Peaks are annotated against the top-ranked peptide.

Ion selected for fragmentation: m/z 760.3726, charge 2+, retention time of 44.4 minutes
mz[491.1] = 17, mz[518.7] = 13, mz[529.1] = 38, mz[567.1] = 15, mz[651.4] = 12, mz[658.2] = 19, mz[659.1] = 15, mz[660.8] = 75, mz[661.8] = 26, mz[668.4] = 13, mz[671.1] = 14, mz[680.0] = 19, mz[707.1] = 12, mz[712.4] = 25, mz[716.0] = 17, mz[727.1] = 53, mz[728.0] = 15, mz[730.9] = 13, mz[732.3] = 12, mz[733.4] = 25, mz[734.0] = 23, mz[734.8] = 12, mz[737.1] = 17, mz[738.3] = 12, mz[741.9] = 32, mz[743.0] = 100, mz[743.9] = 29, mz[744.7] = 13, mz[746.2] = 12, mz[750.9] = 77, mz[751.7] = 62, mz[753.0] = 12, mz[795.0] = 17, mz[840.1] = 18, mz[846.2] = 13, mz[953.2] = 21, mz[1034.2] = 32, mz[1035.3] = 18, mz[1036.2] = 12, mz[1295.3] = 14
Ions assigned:
m/z 491.1: y5+
m/z 753.0: y7+
m/z 840.1: y8+
m/z 953.2: y9+
m/z 1295.3: y12+
m/z 567.1: b5+
m/z 680.0: b6+
Top hit: SHDNLLSYVGGETK
Conf.: 0.90
Formula: C65H102N18O24 | Mass error: -0.5 ppm | Intensity explained: 12% | Cleavages seen: 5 of 13 | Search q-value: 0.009 | Observed mass: 1518.731 Da

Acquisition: The peptides result from digestion with trypsin. Fragmented by CID. Expect fragment mass errors of up to 0.5 m/z.